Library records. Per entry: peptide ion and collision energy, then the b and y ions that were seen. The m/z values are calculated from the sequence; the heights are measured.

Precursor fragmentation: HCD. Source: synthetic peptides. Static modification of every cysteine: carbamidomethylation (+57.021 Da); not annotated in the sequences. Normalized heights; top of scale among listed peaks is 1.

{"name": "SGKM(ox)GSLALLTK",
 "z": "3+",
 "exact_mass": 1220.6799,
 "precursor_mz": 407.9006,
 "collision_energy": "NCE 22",
 "masses": [545.366,474.329,361.245,658.450,564.245,248.160,567.831,282.626,677.329,339.168,374.687,748.366,237.668,273.186,539.320,147.113,329.729,431.229,477.213,145.061,420.191,861.450,239.110,745.482,802.503,273.156,538.294],
 "heights": [1.00,0.62,0.45,0.25,0.24,0.22,0.21,0.18,0.16,0.15,0.14,0.13,0.11,0.10,0.10,0.08,0.08,0.06,0.05,0.03,0.03,0.03,0.02,0.02,0.02,0.01,0.01],
 "annotation": ["y5","y4","y3","y6","b6","y2","y11++","b6++","b7","b7++","b8++","b8","y4++","y5++","y10++","y1","y6++","b9++","b5","b2","b4","b9","b5++","y7","y8","b3","b11++"]}

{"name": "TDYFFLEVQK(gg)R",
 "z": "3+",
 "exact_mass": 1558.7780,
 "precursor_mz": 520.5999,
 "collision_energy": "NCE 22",
 "masses": [672.359,217.082,545.315,590.827,517.293,644.384,773.426,729.872,322.696,674.282,380.145,417.257,916.409,443.759,787.366,886.510,527.214,387.217,1033.579,175.119,273.161],
 "heights": [1.00,0.42,0.36,0.33,0.28,0.28,0.23,0.19,0.13,0.13,0.11,0.11,0.11,0.09,0.09,0.09,0.07,0.06,0.06,0.05,0.03],
 "annotation": ["y9++","b2","y3","y8++","y7++","y4","y5","y10++","y4++","b5","b3","y2","b7","y6++","b6","y6","b4","y5++","y7","y1","y3++"]}

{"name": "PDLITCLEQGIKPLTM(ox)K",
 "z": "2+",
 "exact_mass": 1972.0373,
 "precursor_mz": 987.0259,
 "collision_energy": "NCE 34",
 "masses": [326.171,213.087,605.333,439.255,395.196,733.428,1534.797,903.533,540.303,700.333,1160.634,294.148,813.417,942.460,1031.592,1273.718,1433.749,147.113,1240.624,1127.540,1070.519,1647.881],
 "heights": [1.00,0.62,0.40,0.15,0.13,0.13,0.11,0.08,0.07,0.07,0.07,0.06,0.05,0.05,0.05,0.05,0.05,0.04,0.04,0.03,0.02,0.02],
 "annotation": ["b3","b2","y5","b4","y3","y6","y13","y8","b5","b6","y10","y2","b7","b8","y9","y11","y12","y1","b11","b10","b9","y14"]}

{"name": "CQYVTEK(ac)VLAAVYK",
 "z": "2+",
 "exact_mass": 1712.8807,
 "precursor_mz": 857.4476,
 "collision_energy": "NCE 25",
 "masses": [1163.667,289.096,452.160,1425.799,1262.735,551.228,310.176,1062.619,551.319,664.403,480.282,763.471,933.577,409.245,1234.614,951.424,1050.492,147.113,617.810],
 "heights": [1.00,0.60,0.58,0.53,0.50,0.31,0.25,0.24,0.21,0.20,0.18,0.16,0.16,0.10,0.08,0.05,0.05,0.04,0.03],
 "annotation": ["y10","b2","b3","y12","y11","b4","y2","y9","y5","y6","y4","y7","y8","y3","b10","b7","b8","y1","b10++"]}

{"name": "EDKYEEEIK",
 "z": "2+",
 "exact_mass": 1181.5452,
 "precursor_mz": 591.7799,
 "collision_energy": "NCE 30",
 "masses": [810.388,147.113,260.197,647.325,469.745,527.259,518.282,923.363,938.483,536.235,389.239,794.320,373.172,1036.447,665.278,1053.510,245.077],
 "heights": [1.00,0.77,0.72,0.51,0.48,0.41,0.18,0.18,0.17,0.12,0.11,0.09,0.07,0.07,0.05,0.05,0.04],
 "annotation": ["y6","y1","y2","y5","y7++","y8++","y4","b7","y7","b4","y3","b6","b3","b8","b5","y8","b2"]}

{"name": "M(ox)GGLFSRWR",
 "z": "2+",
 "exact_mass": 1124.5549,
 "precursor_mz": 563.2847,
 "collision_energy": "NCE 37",
 "masses": [175.119,489.767,205.064,361.198,262.086,751.400,461.256,604.331,432.746,376.204,765.371,951.451],
 "heights": [1.00,0.90,0.46,0.38,0.27,0.25,0.23,0.15,0.10,0.08,0.08,0.08],
 "annotation": ["y1","y8++","b2","y2","b3","y5","y7++","y4","y6++","y5++","b7","b8"]}

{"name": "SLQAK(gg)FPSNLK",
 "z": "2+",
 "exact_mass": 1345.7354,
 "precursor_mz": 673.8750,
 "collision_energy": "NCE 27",
 "masses": [1018.568,558.325,705.393,947.531,573.817,329.182,642.357,1146.627,201.123,789.425,400.219,147.113,630.359,474.269,509.788,374.240,1200.637,260.197,1087.553,886.478,487.259],
 "heights": [1.00,0.98,0.90,0.56,0.45,0.37,0.30,0.30,0.28,0.24,0.19,0.17,0.09,0.07,0.07,0.06,0.06,0.05,0.05,0.04,0.03],
 "annotation": ["y8","y5","y6","y7","y9++","b3","b5","y9","b2","b6","b4","y1","y10++","y7++","y8++","y3","b10","y2","b9","b7","b8++"]}

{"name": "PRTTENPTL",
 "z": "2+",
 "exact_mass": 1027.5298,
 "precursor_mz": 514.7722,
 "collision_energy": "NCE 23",
 "masses": [699.342,449.225,330.202,398.701,585.299,897.442,350.175,132.102,444.245,254.161,233.150],
 "heights": [1.00,0.79,0.39,0.28,0.11,0.11,0.10,0.08,0.05,0.03,0.02],
 "annotation": ["b6","b8++","y3","b7++","b5","b8","b6++","y1","y4","b2","y2"]}

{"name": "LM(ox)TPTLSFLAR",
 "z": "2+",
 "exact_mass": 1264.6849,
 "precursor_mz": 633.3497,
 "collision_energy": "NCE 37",
 "masses": [904.525,261.127,1005.573,593.341,175.119,807.472,706.425,362.174,506.309,246.156,452.766,359.240],
 "heights": [1.00,0.44,0.43,0.34,0.22,0.22,0.21,0.11,0.10,0.06,0.06,0.05],
 "annotation": ["y8","b2","y9","y5","y1","y7","y6","b3","y4","y2","y8++","y3"]}